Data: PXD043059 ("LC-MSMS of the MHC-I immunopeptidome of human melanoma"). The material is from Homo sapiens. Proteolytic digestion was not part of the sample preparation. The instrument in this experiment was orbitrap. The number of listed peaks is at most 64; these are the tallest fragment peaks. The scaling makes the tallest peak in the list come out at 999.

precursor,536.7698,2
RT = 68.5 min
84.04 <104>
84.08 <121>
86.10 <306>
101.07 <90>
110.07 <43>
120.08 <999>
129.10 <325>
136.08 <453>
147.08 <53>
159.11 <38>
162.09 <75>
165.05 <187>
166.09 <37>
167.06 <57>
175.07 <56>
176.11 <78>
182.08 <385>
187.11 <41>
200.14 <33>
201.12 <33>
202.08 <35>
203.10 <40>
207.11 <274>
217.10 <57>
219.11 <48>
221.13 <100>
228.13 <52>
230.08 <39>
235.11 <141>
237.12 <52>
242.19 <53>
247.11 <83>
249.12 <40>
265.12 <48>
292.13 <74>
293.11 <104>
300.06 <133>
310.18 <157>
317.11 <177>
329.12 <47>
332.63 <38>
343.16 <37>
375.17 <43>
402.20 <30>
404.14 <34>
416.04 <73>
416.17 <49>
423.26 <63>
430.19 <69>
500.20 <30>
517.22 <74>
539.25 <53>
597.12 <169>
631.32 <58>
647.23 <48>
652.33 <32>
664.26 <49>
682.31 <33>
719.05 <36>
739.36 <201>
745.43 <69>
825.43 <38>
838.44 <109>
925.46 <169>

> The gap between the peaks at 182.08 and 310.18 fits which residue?
The interval measures 128.10 and matches lysine (K), residue mass 128.09.

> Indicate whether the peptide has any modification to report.
No, none to report.

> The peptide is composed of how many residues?
Number of residues: 9.

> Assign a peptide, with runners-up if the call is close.
FSVSNDLKY
Assignment confidence: 99%
Not ruled out: none in contention

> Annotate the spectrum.
84.08: immonium K-NH3; 86.10: immonium L/I; 120.08: immonium F; 136.08: immonium Y; 159.11: internal SV-CO; 182.08: y1+; 187.11: internal SV; 202.08: internal SN; 207.11: a2+; 217.10: b2-H2O+; 230.08: internal ND; 235.11: b2+; 242.19: internal LK; 310.18: y2+; 317.11: internal SND; 343.16: internal NDL; 416.17: internal VSND; 423.26: y3+; 430.19: internal SNDL; 652.33: y5+; 739.36: y6+; 838.44: y7+; 925.46: y8+